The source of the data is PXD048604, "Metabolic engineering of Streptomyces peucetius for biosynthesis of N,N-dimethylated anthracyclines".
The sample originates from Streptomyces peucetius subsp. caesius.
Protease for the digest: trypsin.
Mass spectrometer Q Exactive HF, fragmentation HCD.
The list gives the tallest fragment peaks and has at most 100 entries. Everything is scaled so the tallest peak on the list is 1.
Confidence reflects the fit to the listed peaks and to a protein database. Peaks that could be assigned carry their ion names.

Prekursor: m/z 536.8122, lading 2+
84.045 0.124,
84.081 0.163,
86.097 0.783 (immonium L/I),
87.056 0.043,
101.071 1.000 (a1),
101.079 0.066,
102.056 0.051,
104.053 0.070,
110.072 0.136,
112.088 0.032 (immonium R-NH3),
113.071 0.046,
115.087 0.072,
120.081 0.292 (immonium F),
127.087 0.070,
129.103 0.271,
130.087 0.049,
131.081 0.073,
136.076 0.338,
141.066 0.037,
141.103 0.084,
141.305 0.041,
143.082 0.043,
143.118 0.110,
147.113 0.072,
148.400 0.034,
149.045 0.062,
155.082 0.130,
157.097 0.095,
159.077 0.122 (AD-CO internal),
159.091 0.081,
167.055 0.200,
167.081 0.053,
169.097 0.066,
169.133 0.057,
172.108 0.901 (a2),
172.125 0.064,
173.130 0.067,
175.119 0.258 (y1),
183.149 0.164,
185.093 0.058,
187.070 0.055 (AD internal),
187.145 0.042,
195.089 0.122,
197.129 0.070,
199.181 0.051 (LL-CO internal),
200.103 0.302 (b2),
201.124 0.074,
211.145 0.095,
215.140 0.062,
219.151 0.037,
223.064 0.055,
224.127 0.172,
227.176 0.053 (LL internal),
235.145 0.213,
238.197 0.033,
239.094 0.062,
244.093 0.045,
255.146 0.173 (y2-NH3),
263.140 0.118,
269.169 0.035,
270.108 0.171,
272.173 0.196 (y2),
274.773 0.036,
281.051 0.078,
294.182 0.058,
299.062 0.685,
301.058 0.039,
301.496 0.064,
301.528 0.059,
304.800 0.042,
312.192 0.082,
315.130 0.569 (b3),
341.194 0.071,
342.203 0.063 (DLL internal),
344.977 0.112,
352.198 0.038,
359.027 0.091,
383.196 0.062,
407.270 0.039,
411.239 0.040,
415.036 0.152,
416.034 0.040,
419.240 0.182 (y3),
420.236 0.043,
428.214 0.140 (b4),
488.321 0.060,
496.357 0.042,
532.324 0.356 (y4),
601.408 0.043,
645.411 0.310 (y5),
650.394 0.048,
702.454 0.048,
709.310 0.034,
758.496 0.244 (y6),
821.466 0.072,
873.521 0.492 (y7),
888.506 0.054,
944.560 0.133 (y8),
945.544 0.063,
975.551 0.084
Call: (cam)-AADLLLFPR
Chance of being right: 0.85
Alternatives: none found
Share of listed intensity explained: 49%
Bonds covered: 8 of 8
From protein: Enoyl-CoA hydratase-related protein (OGH68_24020, A0ABY6IB46)
Taxon: Streptomyces peucetius
Observed mass: 1071.610 Da
Residues the ladder does not order: none